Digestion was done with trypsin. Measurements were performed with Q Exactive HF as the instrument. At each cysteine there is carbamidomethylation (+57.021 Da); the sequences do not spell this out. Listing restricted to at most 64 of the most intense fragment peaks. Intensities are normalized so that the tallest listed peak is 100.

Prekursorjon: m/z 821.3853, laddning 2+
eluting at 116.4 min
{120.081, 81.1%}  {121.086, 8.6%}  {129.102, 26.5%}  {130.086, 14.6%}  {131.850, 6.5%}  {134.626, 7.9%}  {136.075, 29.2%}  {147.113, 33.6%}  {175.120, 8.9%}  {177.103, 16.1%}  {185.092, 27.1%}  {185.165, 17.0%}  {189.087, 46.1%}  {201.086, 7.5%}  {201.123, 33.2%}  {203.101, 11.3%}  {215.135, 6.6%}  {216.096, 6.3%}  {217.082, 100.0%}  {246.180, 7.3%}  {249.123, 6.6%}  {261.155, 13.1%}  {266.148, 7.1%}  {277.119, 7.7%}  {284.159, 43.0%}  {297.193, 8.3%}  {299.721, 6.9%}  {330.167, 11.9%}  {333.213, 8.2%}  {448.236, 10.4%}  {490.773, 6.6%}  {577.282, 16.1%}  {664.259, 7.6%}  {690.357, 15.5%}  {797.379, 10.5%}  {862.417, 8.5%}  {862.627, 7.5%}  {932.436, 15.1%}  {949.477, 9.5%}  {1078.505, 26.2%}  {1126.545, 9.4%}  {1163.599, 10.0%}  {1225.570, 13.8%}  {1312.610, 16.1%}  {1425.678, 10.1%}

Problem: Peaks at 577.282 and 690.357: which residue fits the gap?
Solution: The step is 113.075; leucine or isoleucine (L/I) has residue mass 113.084 and matches it.

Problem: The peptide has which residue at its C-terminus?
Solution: K, lysine.

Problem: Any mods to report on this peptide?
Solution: No, none.

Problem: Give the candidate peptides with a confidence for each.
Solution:
#1 SELSFEQMLEDSVK 99%

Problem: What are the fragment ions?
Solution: F immonium 120.081 | y1-H2O+ 129.102 | y1-NH3+ 130.086 | y1+ 147.113 | a2+ 189.087 | int LS 201.123 | b2+ 217.082 | y2+ 246.180 | int FE-CO 249.123 | int FE 277.119 | b3+ 330.167 | y3+ 333.213 | y4+ 448.236 | y5+ 577.282 | y6+ 690.357 | y8-NH3+ 932.436 | y8+ 949.477 | y9+ 1078.505 | y10+ 1225.570 | y11+ 1312.610 | y12+ 1425.678